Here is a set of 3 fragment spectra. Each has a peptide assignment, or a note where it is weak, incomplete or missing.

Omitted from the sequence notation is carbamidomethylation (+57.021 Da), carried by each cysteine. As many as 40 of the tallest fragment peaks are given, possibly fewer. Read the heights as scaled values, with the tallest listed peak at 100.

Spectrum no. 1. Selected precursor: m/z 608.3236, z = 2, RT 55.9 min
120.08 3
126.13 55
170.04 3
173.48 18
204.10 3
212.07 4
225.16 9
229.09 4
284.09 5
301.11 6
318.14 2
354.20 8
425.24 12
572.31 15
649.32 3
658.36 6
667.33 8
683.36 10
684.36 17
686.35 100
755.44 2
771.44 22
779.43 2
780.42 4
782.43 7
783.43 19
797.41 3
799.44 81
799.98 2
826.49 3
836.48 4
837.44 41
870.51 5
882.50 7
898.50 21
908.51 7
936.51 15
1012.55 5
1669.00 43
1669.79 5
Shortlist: no reliable match

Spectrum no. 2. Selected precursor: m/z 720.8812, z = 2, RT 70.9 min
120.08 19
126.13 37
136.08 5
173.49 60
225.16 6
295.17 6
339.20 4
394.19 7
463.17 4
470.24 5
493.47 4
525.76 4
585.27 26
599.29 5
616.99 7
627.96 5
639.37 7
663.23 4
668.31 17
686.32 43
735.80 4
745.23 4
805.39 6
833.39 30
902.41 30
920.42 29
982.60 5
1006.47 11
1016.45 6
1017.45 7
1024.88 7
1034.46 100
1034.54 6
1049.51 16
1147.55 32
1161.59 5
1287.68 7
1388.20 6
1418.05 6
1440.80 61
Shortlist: not identified

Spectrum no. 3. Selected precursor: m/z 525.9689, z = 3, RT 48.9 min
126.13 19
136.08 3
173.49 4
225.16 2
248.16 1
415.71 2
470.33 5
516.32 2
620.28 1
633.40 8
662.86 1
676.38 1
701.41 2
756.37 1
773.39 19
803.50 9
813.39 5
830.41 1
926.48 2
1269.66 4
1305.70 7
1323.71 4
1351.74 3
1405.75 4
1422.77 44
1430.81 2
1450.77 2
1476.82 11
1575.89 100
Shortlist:
1. KCVEELALYLKPL | 70%
2. other | 30%
Peaks accounted for:
126.13 19 none
136.08 3 Imm-Y
173.49 4 none
225.16 2 none
248.16 1 none
415.71 2 b7^2
470.33 5 y4
516.32 2 none
620.28 1 none
633.40 8 y5
662.86 1 none
676.38 1 none
701.41 2 none
756.37 1 none
773.39 19 none
803.50 9 none
813.39 5 b7-17
830.41 1 b7
926.48 2 b8-17
1269.66 4 none
1305.70 7 none
1323.71 4 none
1351.74 3 none
1405.75 4 none
1422.77 44 none
1430.81 2 none
1450.77 2 none
1476.82 11 none
1575.89 100 prec

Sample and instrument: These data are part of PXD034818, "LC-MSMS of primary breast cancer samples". The material is from Homo sapiens. Digestion was done with trypsin. Mass spectrometer: Orbitrap Fusion.